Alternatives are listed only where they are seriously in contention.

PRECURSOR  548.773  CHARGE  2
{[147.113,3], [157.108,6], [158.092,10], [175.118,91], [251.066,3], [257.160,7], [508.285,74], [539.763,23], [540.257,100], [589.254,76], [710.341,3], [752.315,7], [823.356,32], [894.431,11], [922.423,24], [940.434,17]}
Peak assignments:
| m/z | ion |
|---|---|
| 175.118 | y1+ +R |
| 508.285 | y4+ +YAV |
| 710.341 | y6+ +SD |
| 940.434 | y8+ +TE |
| 589.254 | b5+ |
| 752.315 | b6+ +Y |
| 823.356 | b7+ +A |
| 922.423 | b8+ +V |
| 157.108 | y1-H2O+ |
| 158.092 | y1-NH3+ |
| 257.160 | y2-NH3+ |
| 894.431 | a8+ |
| 539.763 | parent-H2O++ |
| 540.257 | parent-NH3++ |
Possible sequences: {"RTESDYAVR": 0.99}
PTMs: none | Calculated monoisotopic mass: 1095.5309 Da | Share of listed intensity explained: 99% | Bonds covered: 6 of 8 | Observed mass: 1095.531 Da | Order not fixed by the main ion series: T2-E3, S4-D5

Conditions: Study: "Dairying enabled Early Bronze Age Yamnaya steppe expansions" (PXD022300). Sample details: organism: Homo sapiens; material: dental calculus (ancient). The sample was digested using trypsin. MS/MS acquired on Q Exactive HF.